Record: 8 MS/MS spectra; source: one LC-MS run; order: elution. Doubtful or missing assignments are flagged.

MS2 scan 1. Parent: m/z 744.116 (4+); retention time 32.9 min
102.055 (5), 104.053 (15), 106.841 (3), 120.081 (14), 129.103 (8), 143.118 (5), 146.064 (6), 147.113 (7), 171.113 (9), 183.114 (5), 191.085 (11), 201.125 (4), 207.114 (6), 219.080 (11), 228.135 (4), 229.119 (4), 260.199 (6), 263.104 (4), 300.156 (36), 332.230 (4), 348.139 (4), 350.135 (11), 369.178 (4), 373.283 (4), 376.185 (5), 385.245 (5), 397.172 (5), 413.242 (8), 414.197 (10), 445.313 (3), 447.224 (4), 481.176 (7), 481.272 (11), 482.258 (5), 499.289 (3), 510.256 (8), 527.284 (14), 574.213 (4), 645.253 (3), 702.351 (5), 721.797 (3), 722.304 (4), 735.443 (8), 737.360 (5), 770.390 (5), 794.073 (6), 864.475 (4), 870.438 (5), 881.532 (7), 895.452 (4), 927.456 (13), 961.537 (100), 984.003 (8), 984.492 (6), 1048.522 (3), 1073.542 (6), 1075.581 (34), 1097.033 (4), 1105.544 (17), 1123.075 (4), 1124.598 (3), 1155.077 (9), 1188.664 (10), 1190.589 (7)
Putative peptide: MSFDLAVNELGGHSLMM[+15.9949]NEGEIHLGKK [toss-up, 60%] / MSFDLAVNELGGHSLM[+15.9949]MNEGEIHLGKK [long shot, 35%]
Neutral mass: 2972.435 Da
Annotation, assuming the first: 147.113 y1 +K, 332.230 y3 +GK, 445.313 y4 +L, 881.532 y8, 1124.598 y10 +NE, 870.438 y15(2+), 927.456 y17(2+) +GG, 984.003 y18(2+) +L, 1048.522 y19(2+) +E, 1105.544 y20(2+) +N, 737.360 y20(3+), 1155.077 y21(2+) +V, 770.390 y21(3+), 1190.589 y22(2+) +A, 794.073 y22(3+), 219.080 b2 +MS, 481.176 b4 +FD, 129.103 y1-H2O, 895.452 y17-CH4SO(2+), 1073.542 y20-CH4SO(2+), 1097.033 y20-NH3(2+), 1123.075 y21-CH4SO(2+), 348.139 b3-H2O, 191.085 a2, 228.135 internal-LGG, 350.135 internal-SFD, 376.185 internal-FDL, 414.197 internal-AVNE, 447.224 internal-FDLA, 102.055 Imm-E, 104.053 Imm-M, 120.081 Imm-F
Apparently also in the isolation window: LGELNPESQFILK/2 at m/z 744.41, with 171.113 b2, 260.199 y2, 300.156 b3, 373.283 y3, 413.242 b4, 527.284 b5, 735.443 y6, 961.537 y8, 1075.581 y9, 1188.664 y10

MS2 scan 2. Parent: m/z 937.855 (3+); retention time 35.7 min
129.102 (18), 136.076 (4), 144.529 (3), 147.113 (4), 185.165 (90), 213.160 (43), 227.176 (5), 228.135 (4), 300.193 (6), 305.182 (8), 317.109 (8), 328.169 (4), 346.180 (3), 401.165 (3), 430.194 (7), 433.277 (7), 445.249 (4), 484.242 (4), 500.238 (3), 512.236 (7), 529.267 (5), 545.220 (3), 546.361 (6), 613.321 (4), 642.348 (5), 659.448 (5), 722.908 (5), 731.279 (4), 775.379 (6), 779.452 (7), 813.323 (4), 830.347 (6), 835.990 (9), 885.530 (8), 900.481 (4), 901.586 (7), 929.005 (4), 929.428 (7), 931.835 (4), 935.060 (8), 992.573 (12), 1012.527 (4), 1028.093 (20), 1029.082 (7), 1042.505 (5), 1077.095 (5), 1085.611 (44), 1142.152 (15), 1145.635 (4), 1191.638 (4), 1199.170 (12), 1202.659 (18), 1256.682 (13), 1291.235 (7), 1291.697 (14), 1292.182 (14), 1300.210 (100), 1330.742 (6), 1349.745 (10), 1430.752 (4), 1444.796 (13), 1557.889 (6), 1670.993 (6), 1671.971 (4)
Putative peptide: IVSDNLDADVVLINKGEDLEILKSAK [near certain, 99%]
Formula: C123H211N31O43; Monoisotopic mass: 2810.5277 Da; Share of listed intensity explained: 84%; Neutral mass: 2810.543 Da
Annotation: 147.113 y1 +K, 305.182 y3 +SA, 433.277 y4 +K, 546.361 y5 +L, 659.448 y6 +I, 901.586 y8 +LE, 1145.635 y10 +ED, 1202.659 y11 +G, 1330.742 y12 +K, 1444.796 y13 +N, 722.908 y13(2+), 1557.889 y14 +I, 779.452 y14(2+), 1670.993 y15 +L, 835.990 y15(2+), 885.530 y16(2+) +V, 935.060 y17(2+) +V, 992.573 y18(2+) +D, 1028.093 y19(2+) +A, 1085.611 y20(2+) +D, 1142.152 y21(2+) +L, 1199.170 y22(2+) +N, 1256.682 y23(2+) +D, 1300.210 y24(2+) +S, 1349.745 y25(2+) +V, 213.160 b2 +IV, 300.193 b3 +S, 529.267 b5 +DN, 642.348 b6 +L, 1042.505 b10, 1012.527 b19(2+), 129.102 y1-H2O, 1077.095 y20-NH3(2+), 1291.697 y24-NH3(2+), 512.236 b5-NH3, 185.165 a2, 931.835 prec-H2O(3+), 227.176 internal-LI, 228.135 internal-NL, 317.109 internal-SDN, 401.165 internal-DADV, 430.194 internal-SDNL

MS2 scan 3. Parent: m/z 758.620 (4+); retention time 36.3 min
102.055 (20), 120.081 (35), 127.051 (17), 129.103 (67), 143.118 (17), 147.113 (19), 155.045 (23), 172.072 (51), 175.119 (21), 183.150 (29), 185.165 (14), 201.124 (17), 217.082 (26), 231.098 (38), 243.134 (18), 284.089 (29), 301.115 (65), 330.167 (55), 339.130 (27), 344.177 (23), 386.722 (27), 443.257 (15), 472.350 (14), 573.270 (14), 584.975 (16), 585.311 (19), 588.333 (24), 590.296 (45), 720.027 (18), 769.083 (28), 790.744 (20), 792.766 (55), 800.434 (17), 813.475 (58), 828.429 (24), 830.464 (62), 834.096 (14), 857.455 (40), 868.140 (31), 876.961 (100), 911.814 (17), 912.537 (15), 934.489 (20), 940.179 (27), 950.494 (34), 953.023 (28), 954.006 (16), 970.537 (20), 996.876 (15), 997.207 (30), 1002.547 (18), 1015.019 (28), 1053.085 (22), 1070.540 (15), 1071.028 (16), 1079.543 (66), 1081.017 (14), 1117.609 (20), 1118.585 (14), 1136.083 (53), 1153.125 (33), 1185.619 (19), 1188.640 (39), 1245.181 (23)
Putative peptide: GNEMTEVIEEFPHLDDIKTGNKLMDR [very likely, 90%]
Formula: C129H207N35O45S2; Monoisotopic mass: 3030.4427 Da; Share of listed intensity explained: 42%; Neutral mass: 3030.451 Da
Annotation: 175.119 y1 +R, 934.489 y8, 588.333 y10(2+) +IK, 828.429 y14(2+), 876.961 y15(2+) +P, 584.975 y15(3+), 950.494 y16(2+) +F, 1015.019 y17(2+) +E, 1079.543 y18(2+) +E, 720.027 y18(3+), 1136.083 y19(2+) +I, 1185.619 y20(2+) +V, 790.744 y20(3+), 172.072 b2 +GN, 301.115 b3 +E, 1070.540 y18-H2O(2+), 1071.028 y18-NH3(2+), 155.045 b2-NH3, 284.089 b3-NH3, 330.167 internal-TEV, 102.055 Imm-E, 120.081 Imm-F, 585.311 y15(3+) isotope

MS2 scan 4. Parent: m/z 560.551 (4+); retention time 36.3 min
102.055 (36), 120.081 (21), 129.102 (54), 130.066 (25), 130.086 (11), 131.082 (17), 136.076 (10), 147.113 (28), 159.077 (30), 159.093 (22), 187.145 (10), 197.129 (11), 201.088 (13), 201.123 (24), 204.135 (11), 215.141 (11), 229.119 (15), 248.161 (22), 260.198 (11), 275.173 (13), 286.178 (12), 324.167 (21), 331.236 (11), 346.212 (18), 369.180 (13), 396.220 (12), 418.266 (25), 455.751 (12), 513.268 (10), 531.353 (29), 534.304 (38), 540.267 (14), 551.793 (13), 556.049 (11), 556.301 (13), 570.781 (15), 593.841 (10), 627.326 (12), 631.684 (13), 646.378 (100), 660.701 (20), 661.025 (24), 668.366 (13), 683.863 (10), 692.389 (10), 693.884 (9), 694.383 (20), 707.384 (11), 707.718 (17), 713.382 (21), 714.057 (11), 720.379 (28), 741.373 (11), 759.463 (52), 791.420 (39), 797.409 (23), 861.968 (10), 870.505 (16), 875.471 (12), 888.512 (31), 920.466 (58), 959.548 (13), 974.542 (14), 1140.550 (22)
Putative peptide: TGTSGIKLDLIDDIEKYETK [near certain, 99%]
Formula: C98H163N23O36; Monoisotopic mass: 2238.1631 Da; Share of listed intensity explained: 35%; Neutral mass: 2238.175 Da
Annotation: 147.113 y1 +K, 248.161 y2 +T, 540.267 y4 +YE, 668.366 y5 +K, 797.409 y6 +E, 455.751 y7(2+) +I, 513.268 y8(2+) +D, 1140.550 y9 +D, 570.781 y9(2+), 627.326 y10(2+) +I, 683.863 y11(2+) +L, 741.373 y12(2+) +D, 861.968 y14(2+) +KL, 631.684 y16(3+) +GI, 660.701 y17(3+) +S, 694.383 y18(3+) +T, 713.382 y19(3+) +G, 159.077 b2 +TG, 129.102 y1-H2O, 130.086 y1-NH3, 131.082 a2, 556.049 prec-H2O(4+), 556.301 prec-NH3(4+), 102.055 Imm-E, 136.076 Imm-Y

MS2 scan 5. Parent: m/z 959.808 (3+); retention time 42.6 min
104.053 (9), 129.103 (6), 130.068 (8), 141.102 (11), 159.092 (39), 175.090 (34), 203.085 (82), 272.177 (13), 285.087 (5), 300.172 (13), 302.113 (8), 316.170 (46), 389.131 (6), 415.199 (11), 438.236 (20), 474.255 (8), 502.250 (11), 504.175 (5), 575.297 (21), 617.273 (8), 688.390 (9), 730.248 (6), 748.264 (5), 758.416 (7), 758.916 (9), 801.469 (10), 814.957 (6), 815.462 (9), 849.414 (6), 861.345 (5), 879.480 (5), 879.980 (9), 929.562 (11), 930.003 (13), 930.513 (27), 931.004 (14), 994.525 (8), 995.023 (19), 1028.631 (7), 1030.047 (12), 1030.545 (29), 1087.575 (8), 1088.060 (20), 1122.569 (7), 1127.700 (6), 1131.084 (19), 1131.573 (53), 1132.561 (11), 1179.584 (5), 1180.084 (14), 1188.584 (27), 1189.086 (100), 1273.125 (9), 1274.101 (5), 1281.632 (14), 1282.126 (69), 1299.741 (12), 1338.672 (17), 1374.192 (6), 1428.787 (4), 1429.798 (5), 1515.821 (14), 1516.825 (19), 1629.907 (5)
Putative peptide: MALWDSDAETEISEGDVVKLIHGYAK [toss-up, 50%] / MALWDSDAETEISEGDVVKIIHGYAK [toss-up, 50%]
Neutral mass: 2876.402 Da
Annotation, assuming the first: 438.236 y4, 575.297 y5 +H, 801.469 y7 +LI, 929.562 y8 +K, 1028.631 y9 +V, 1127.700 y10 +V, 1299.741 y12 +GD, 1428.787 y13 +E, 1515.821 y14 +S, 758.416 y14(2+), 814.957 y15(2+) +I, 879.480 y16(2+) +E, 930.003 y17(2+) +T, 994.525 y18(2+) +E, 1030.047 y19(2+) +A, 1131.084 y21(2+) +SD, 1188.584 y22(2+) +D, 1281.632 y23(2+) +W, 203.085 b2 +MA, 316.170 b3 +L, 502.250 b4 +W, 617.273 b5 +D, 129.103 y1-H2O, 1122.569 y21-NH3(2+), 1179.584 y22-H2O(2+), 1180.084 y22-NH3(2+), 1273.125 y23-NH3(2+), 175.090 a2, 474.255 a4, 272.177 internal-LW-CO, 300.172 internal-LW, 302.113 internal-WD, 389.131 internal-DSDA, 415.199 internal-LWD, 504.175 internal-WDSD, 104.053 Imm-M, 159.092 Imm-W, 758.916 y14(2+) isotope, 815.462 y15(2+) isotope, 879.980 y16(2+) isotope, 995.023 y18(2+) isotope, 1429.798 y13 isotope, 1516.825 y14 isotope

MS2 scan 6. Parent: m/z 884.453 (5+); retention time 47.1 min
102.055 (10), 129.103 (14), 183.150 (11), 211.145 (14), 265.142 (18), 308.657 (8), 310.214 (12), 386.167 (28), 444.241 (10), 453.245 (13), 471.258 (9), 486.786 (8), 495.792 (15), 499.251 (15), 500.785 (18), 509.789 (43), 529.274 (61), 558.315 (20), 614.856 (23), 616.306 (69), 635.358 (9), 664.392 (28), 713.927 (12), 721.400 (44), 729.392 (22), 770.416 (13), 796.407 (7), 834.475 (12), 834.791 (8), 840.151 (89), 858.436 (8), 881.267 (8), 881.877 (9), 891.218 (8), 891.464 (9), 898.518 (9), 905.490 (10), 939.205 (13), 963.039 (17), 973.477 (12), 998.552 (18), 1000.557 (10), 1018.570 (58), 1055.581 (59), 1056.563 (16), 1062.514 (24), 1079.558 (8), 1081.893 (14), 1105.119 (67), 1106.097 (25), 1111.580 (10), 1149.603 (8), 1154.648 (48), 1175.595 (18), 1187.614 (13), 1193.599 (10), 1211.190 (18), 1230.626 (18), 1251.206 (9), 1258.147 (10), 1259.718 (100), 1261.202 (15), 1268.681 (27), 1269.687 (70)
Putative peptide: GKLENEVYEIPYEQDFKIALLKLHSMGADIDELSPEQR [toss-up, 60%]
Neutral mass: 4417.229 Da
Annotation: 529.274 y4, 265.142 y4(2+), 616.306 y5 +S, 308.657 y5(2+), 729.392 y6 +L, 858.436 y7 +E, 973.477 y8 +D, 1081.893 y28(3+), 770.416 b7, 1062.514 b9 +YE, 1175.595 b10 +I, 1111.580 b29(3+), 1187.614 b31(3+) +ID, 1230.626 b32(3+) +E, 102.055 Imm-E

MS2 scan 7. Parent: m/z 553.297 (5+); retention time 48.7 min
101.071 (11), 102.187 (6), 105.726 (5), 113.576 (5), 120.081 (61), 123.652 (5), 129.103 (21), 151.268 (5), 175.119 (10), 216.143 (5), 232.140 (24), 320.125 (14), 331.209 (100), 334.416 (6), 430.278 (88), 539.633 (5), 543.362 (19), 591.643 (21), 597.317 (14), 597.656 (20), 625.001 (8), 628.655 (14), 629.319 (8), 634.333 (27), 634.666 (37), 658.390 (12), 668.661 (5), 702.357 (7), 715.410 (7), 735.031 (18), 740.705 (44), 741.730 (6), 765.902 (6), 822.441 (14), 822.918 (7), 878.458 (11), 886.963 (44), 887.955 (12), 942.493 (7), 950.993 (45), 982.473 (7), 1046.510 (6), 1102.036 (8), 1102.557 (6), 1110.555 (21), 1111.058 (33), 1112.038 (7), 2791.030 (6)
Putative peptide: KEFNVDLDKVRDALEQFGDIVVGR [very likely, 90%]
Formula: C122H196N34O39; Monoisotopic mass: 2761.4399 Da; Share of listed intensity explained: 76%; Neutral mass: 2761.449 Da
Annotation: 175.119 y1 +R, 232.140 y2 +G, 331.209 y3 +V, 430.278 y4 +V, 543.362 y5 +I, 658.390 y6 +D, 715.410 y7 +G, 765.902 b13(2+), 822.441 b14(2+) +L, 886.963 b15(2+) +E, 591.643 b15(3+), 950.993 b16(2+) +Q, 634.333 b16(3+), 702.357 b18(3+) +FG, 1110.555 b19(2+) +D, 740.705 b19(3+), 1102.557 y10-NH3, 878.458 b15-NH3(2+), 1102.036 b19-NH3(2+), 320.125 internal-FGD, 101.071 Imm-Q, 120.081 Imm-F, 634.666 b16(3+) isotope, 1111.058 b19(2+) isotope

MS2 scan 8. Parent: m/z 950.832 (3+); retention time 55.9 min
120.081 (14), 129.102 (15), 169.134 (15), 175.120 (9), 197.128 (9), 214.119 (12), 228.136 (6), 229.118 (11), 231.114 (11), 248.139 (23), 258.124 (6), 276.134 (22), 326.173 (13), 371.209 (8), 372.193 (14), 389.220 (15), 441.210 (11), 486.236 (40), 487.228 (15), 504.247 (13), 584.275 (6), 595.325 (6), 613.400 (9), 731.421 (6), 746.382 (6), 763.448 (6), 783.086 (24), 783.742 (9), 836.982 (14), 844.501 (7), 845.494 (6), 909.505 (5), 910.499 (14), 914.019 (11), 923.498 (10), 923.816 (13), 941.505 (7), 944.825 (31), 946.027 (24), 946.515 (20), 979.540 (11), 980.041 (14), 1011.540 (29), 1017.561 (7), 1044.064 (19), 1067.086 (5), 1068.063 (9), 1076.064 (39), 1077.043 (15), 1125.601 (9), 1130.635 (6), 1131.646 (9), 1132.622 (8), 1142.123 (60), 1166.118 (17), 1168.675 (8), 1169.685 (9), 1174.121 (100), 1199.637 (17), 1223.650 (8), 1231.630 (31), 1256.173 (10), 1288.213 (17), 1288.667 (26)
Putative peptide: QFLDPVEMAM[+15.9949]FNADVIRVLAGTGALR [very likely, 90%]
Formula: C126H204N34O37S2; Monoisotopic mass: 2849.4568 Da; Share of listed intensity explained: 66%; Neutral mass: 2849.474 Da
Annotation: 175.120 y1 +R, 613.400 y12(2+), 763.448 y15(2+) +NAD, 836.982 y16(2+) +F, 910.499 y17(2+) +M[+15.9949], 946.027 y18(2+) +A, 1011.540 y19(2+) +M, 1076.064 y20(2+) +E, 1125.601 y21(2+) +V, 1174.121 y22(2+) +P, 1231.630 y23(2+) +D, 276.134 b2 +QF, 389.220 b3 +L, 504.247 b4 +D, 914.019 y18-CH4SO(2+), 979.540 y19-CH4SO(2+), 1044.064 y20-CH4SO(2+), 1142.123 y22-CH4SO(2+), 1199.637 y23-CH4SO(2+), 258.124 b2-H2O, 371.209 b3-H2O, 372.193 b3-NH3, 486.236 b4-H2O, 584.275 b5-NH3, 248.139 a2, 944.825 prec-H2O(3+), 169.134 internal-PV-CO, 197.128 internal-PV, 229.118 internal-LD, 326.173 internal-LDP, 120.081 Imm-F, 980.041 y19-CH4SO(2+) isotope

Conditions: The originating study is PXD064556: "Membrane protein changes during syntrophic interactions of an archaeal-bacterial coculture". Species listed for the study: Nitratidesulfovibrio vulgaris str. Hildenborough and Methanococcus maripaludis S2. The study examines how membrane proteins change when the methanogenic archaeon Methanococcus maripaludis grows in syntrophic coculture with the bacterium Desulfovibrio vulgaris. Monocultures of each partner and cocultures were grown anaerobically in CCMA medium to stationary phase, in 5 biological replicates each, and analysed by label-free proteomics. Sample details: treatment: monoculture; material: whole cells; medium: CCMA medium, anaerobic, 37 °C; time: stationary phase. Enzyme used for proteolysis: trypsin. Measured on Orbitrap Exploris 480 (HCD).